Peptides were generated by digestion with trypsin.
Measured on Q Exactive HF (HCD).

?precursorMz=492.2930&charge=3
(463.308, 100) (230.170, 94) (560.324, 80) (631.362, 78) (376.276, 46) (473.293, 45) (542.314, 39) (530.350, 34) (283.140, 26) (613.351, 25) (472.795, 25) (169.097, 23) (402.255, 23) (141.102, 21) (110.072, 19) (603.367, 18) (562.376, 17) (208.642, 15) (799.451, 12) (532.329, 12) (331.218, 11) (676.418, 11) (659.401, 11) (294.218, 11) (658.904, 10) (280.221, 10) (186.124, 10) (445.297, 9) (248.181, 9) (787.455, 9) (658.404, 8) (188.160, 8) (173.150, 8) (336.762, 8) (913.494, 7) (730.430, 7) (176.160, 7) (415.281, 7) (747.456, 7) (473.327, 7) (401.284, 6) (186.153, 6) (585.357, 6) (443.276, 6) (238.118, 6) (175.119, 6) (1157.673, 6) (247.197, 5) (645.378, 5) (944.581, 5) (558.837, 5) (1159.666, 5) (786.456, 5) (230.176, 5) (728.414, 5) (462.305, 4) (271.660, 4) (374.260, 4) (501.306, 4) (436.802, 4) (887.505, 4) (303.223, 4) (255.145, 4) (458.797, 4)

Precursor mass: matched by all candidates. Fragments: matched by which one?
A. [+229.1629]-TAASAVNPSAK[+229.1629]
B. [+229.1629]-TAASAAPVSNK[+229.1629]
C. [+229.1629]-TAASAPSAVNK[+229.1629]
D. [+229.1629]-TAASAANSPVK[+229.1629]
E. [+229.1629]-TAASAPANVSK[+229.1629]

(E)

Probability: 99%
Fragment matches:
141.102 → AP-CO internal
169.097 → AP internal
230.170 → tag ion
283.140 → PAN internal
303.223 → a1
331.218 → b1
374.260 → a2
376.276 → y1
402.255 → b2
445.297 → a3
463.308 → y2
473.293 → b3
532.329 → a4
542.314 → b4-H2O
560.324 → b4
562.376 → y3
603.367 → a5
613.351 → b5-H2O
631.362 → b5
658.404 → y4-H2O
676.418 → y4
728.414 → b6
730.430 → y5-NH3
747.456 → y5
799.451 → b7
913.494 → b8
Likely also present: [+229.1629]-K[+229.1629]LEDGPK[+229.1629] (3+), giving y2 473.327, y3 530.350, y4 645.378, y6 887.505, b4 944.581